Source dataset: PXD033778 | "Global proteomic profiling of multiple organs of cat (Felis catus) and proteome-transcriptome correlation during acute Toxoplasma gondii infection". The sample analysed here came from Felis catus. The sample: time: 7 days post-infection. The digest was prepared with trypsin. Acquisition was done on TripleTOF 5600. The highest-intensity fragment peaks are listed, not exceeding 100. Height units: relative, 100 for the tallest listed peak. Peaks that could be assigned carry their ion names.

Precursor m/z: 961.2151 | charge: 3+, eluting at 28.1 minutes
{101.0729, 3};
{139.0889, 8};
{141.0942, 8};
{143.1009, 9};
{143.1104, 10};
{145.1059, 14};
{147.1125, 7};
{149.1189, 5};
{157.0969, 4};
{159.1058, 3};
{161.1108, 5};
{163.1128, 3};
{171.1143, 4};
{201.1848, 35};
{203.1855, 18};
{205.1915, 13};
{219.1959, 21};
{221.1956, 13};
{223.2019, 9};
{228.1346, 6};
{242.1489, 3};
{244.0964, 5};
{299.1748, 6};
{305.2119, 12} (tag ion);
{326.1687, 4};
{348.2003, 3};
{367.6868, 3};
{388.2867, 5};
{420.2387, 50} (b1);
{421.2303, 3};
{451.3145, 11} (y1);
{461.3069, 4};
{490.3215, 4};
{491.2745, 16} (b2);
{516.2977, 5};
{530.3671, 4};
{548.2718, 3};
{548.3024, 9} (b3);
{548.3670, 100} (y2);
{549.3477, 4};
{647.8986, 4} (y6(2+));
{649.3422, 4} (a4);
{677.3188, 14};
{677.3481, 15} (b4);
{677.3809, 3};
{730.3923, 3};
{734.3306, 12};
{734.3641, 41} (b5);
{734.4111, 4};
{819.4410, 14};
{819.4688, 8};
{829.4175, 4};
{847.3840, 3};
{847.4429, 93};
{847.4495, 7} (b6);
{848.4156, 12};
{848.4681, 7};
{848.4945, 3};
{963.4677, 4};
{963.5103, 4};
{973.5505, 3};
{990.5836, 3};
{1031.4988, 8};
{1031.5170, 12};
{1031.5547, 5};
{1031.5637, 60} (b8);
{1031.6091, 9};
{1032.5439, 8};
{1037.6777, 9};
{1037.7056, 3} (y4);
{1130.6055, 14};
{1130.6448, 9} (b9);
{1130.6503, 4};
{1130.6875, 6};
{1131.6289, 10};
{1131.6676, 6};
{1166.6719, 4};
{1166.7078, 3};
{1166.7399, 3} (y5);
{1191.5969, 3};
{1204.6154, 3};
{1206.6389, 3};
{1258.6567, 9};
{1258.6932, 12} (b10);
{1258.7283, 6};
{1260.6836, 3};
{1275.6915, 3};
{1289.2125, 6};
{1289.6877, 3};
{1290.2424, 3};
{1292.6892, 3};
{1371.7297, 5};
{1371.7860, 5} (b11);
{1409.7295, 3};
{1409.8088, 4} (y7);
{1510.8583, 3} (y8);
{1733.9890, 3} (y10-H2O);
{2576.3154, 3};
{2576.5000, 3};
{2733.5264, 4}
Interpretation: (+304.21)-DAGEGLLAVQITDQEGK(+304.21)PK(+304.21)
Assignment confidence: very strong
Modifications: an iTRAQ 8-plex tag on the N-terminus, an iTRAQ 8-plex tag on K17 and an iTRAQ 8-plex tag on K19; Molecular formula: C105[13C]21H213N32[15N]3O40; Calculated monoisotopic mass: 2880.6325 Da; Protein: Calponin-homology (CH) domain-containing protein (FLNB, A0ABI7YC43); Residues whose order the peaks leave open: L7-A8, G16-K17